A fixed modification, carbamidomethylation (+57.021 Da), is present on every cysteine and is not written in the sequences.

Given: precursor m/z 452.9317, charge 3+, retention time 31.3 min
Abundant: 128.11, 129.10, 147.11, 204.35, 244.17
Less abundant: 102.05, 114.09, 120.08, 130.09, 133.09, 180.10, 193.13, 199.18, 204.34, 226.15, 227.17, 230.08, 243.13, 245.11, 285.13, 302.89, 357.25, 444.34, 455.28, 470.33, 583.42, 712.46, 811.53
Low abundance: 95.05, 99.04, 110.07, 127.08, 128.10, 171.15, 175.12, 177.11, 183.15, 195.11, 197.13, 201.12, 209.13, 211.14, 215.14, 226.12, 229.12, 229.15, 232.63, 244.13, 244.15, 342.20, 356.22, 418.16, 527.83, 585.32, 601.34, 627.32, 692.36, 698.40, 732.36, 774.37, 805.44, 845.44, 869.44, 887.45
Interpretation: [Acetyl]-LM[Oxidation]DKVELLLPK
Estimated probability: 0.90
Mods: acetylation on the N-terminus and oxidation on M2; Theoretical neutral mass: 1355.7734 Da; Precursor error: -0.1 ppm; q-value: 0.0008; Protein match: Mitochondrial pyruvate carrier 2 (Mpc2, Q9D023); Position in protein: 16-26; Protein's organism: Mus musculus; Precursor neutral mass: 1355.773 Da; Residues whose order the peaks leave open: none
What each peak is: 244.17 = y2 | 128.11 = a1 | 129.10 = y1-18 | 147.11 = y1 | 226.15 = y2-18 | 357.25 = y3 | 130.09 = y1-17 | 712.46 = y6 | 285.13 = b2-18 | 470.33 = y4 | 811.53 = y7 | 199.18 = internal LL-28 | 583.42 = y5 | 455.28 = internal VELL | 102.05 = immonium E | 227.17 = internal LL | 243.13 = internal EL | 211.14 = internal LP | 356.22 = internal ELL | 774.37 = b6 | 244.13 = internal DK | 215.14 = internal EL-28 | 869.44 = b7-18 | 601.34 = y10^2+ | 342.20 = internal VEL | 183.15 = internal LP-28 | 527.83 = y9^2+ | 627.32 = b5-18 | 229.12 = internal VE | 418.16 = b3 | 201.12 = internal VE-28 | 887.45 = b7

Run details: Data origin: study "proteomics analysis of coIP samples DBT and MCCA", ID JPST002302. Sample origin: Mus musculus. The peptides come from proteins digested with trypsin. Instrument: Q Exactive, HCD.